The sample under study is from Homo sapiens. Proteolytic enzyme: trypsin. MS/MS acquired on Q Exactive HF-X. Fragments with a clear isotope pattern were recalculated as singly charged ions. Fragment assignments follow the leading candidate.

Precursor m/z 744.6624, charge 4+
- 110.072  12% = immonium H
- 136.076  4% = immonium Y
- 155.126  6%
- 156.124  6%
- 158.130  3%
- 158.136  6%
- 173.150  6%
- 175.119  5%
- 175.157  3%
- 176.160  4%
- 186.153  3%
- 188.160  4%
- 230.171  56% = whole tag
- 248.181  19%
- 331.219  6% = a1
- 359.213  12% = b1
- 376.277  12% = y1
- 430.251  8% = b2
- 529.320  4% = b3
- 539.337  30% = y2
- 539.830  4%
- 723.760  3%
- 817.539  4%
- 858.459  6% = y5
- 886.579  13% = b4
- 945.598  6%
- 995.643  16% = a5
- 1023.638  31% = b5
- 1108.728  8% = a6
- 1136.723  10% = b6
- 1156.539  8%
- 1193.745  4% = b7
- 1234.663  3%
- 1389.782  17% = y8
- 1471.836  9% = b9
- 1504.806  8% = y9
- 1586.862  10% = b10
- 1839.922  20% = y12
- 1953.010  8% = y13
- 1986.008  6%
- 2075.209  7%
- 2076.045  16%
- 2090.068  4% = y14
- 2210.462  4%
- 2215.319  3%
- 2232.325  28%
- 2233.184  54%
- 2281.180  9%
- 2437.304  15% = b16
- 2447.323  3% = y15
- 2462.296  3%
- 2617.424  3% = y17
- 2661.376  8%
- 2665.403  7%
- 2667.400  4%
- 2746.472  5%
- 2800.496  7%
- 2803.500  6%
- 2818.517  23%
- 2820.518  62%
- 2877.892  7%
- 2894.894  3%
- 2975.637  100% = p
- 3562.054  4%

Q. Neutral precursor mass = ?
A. Neutral mass: 2974.620 Da; formula: (m/z − 1.00728) × 4.

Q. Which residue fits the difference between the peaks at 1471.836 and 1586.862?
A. The residue matching the gap of 115.026 is aspartate (D), residue mass 115.027.

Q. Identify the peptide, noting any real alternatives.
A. (tmt)-EAVK(tmt)HIGYDDSSK(tmt)GFDYK(tmt)
Certainty: 0.99

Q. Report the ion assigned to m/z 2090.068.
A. Ion: y14. m/z: 2090.068. Corresponds to the last 14 residues (HIGYDDSSKGFDYK), charge 1+.

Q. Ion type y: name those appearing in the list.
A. y1, y2, y5, y8, y9, y12, y13, y14, y15 and y17.